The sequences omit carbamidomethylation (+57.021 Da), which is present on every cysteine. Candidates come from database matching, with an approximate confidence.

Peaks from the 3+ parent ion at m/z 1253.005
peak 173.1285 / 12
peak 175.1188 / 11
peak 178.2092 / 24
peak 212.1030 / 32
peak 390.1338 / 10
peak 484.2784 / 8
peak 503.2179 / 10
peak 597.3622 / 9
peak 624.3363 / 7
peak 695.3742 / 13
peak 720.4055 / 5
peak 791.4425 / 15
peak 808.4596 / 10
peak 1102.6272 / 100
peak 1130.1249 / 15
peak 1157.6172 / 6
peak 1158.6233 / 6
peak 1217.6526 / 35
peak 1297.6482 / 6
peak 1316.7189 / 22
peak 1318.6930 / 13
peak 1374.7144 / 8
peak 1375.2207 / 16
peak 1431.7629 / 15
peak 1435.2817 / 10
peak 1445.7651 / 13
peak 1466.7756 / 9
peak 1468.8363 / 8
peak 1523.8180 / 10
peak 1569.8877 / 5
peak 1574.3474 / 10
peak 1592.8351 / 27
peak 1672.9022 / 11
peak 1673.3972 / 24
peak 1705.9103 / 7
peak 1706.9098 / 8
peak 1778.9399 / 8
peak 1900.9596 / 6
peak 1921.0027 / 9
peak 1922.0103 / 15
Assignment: SIPNPTTLAIIN[+0.9840]M[+15.9949]DPLKGSAIFEVDPTIAFAIVDR 80%; alternatively SIPNPTTLAIINM[+15.9949]DPLKGSAIFEVDPTIAFAIVDR selected as M+1 5%
Neutral mass: 3755.993 Da
Fragment matches (top candidate):
- a2, 173.1285
- y1, 175.1188
- internal PN, 212.1030
- internal PTTLA, 484.2784
- internal PTTLAI, 597.3622
- internal PNPTTL, 624.3363
- y6, 720.4055
- y7, 791.4425
- y10, 1102.6272
- y21 2+, 1130.1249
- y11, 1217.6526
- y12, 1316.7189
- y25 2+, 1375.2207
- y26 2+, 1431.7629
- y13, 1445.7651
- y28 2+, 1523.8180
- y29 2+, 1574.3474
- y14, 1592.8351
- y31 2+, 1673.3972
- y15, 1705.9103
- y15 M+1, 1706.9098
- y33 2+, 1778.9399
- y18, 1921.0027
- y18 M+1, 1922.0103

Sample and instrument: The sample material stems from Borreliella burgdorferi. The sample: run type: fraction series; strain: B31-5A4; extract: total proteome, high pH reversed-phase fractionation; fraction: fraction 12.